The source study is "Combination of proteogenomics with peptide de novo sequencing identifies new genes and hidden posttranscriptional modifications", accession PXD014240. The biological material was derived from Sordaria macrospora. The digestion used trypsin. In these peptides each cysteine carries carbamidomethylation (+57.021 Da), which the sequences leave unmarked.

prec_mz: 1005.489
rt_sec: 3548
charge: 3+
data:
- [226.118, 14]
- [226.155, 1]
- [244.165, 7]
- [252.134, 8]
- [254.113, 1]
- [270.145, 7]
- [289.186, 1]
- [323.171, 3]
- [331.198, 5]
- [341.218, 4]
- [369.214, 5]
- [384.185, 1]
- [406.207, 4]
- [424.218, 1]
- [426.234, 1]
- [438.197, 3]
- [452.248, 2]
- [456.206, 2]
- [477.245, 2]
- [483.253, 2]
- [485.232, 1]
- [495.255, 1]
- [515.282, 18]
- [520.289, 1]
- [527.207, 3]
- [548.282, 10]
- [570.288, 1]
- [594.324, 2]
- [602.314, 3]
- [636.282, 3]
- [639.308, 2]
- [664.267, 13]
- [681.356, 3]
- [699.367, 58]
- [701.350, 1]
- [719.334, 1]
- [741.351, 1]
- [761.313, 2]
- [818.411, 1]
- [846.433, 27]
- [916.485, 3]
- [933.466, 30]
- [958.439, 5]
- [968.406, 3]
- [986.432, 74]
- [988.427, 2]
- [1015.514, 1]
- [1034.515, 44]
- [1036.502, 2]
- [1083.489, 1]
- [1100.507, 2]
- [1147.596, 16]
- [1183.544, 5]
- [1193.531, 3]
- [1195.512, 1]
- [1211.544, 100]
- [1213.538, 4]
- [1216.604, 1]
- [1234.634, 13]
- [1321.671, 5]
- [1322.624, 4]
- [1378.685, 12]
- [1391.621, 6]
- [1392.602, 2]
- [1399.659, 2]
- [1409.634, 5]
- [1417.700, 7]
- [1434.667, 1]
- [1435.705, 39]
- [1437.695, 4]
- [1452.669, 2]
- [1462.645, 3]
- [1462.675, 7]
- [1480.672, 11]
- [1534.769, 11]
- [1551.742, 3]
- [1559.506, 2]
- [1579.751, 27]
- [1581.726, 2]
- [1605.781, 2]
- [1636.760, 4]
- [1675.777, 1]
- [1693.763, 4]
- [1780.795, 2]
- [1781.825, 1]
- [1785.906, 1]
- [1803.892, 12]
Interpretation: [Gln->pyro-Glu]-QATNEHPPQPQPTAVGGSSLTSFPSPSSPK - 99%
PTMs: cyclisation to pyroglutamate on the N-terminus
Calculated monoisotopic mass: 3013.4417 Da
Explained intensity: 89%
Bonds covered: 22 of 29
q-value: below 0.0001
Protein match: Epoxide hydrolase N-terminal domain-containing protein (SMACR_06535, A0A8S8ZZL2)
Position in protein: 521-550
Peaks accounted for: 226.118 (int(PQ)), 226.155 (y2-H2O+), 244.165 (y2+), 252.134 (int(PTA-H2O)), 270.145 (int(PTA)), 323.171 (int(PPQ)), 331.198 (y3+), 369.214 (int(PTAV)), 424.218 (int(PQPT)), 426.234 (int(PTAVG)), 456.206 (int(PSPSS)), 483.253 (int(PTAVGG)), 495.255 (int(PQPTA)), 515.282 (y5+), 527.207 (b5+), 548.282 (int(PPQPQ)), 594.324 (int(PQPTAV)), 602.314 (y6+), 664.267 (b6+), 681.356 (y7-H2O+), 699.367 (y7+), 761.313 (b7+), 846.433 (y8+), 933.466 (y9+), 958.439 (a9+), 968.406 (b9-H2O+), 986.432 (b9+), 1034.515 (y10+), 1083.489 (b10+), 1147.596 (y11+), 1183.544 (a11+), 1193.531 (b11-H2O+), 1211.544 (b11+), 1216.604 (y12-H2O+), 1234.634 (y12+), 1321.671 (y13+), 1378.685 (y14+), 1391.621 (b13-H2O+), 1392.602 (b13-NH3+), 1409.634 (b13+), 1417.700 (y15-H2O+), 1434.667 (b29++), 1435.705 (y15+), 1462.675 (b14-H2O+), 1480.672 (b14+), 1534.769 (y16+), 1579.751 (b15+), 1636.760 (b16+), 1675.777 (b17-H2O+), 1785.906 (y19-H2O+), 1803.892 (y19+)